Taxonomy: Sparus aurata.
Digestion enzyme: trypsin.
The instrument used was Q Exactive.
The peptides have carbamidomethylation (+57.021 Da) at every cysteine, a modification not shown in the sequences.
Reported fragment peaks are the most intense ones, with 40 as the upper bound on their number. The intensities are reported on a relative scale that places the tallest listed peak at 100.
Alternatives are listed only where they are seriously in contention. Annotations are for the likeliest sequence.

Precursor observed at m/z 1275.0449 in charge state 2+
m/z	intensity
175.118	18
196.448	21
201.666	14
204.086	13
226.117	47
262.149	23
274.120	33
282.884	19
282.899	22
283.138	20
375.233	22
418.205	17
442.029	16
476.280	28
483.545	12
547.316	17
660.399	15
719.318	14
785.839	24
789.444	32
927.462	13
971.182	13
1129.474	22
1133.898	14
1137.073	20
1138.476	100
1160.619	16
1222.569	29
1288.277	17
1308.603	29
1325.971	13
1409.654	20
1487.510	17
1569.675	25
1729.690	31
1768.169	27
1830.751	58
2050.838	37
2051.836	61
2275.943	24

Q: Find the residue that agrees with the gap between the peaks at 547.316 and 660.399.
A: A difference of 113.083 is observed; it matches leucine or isoleucine (L/I), residue mass 113.084.

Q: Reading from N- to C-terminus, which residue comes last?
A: Arginine [R].

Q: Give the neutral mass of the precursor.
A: Mass (neutral) 2548.075 Da, computed as (m/z − 1.00728) × 2.

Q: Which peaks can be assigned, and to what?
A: 175.118: y1, 262.149: y2, 375.233: y3, 476.280: y4, 547.316: y5, 660.399: y6, 789.444: y7, 1308.603: y12, 1409.654: y13, 1569.675: y14, 1830.751: y16, 2050.838: y18, 2275.943: y20, 1138.476: y20^2+, 274.120: b2, 719.318: b6, 1129.474: y20-18^2+, 226.117: internal-PQ, 283.138: internal-PQG, 2051.836: y18 isotope

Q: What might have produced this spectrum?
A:
* ICPQGYTCCTSGMEDELATLSR: 0.99

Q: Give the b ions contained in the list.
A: b2 and b6.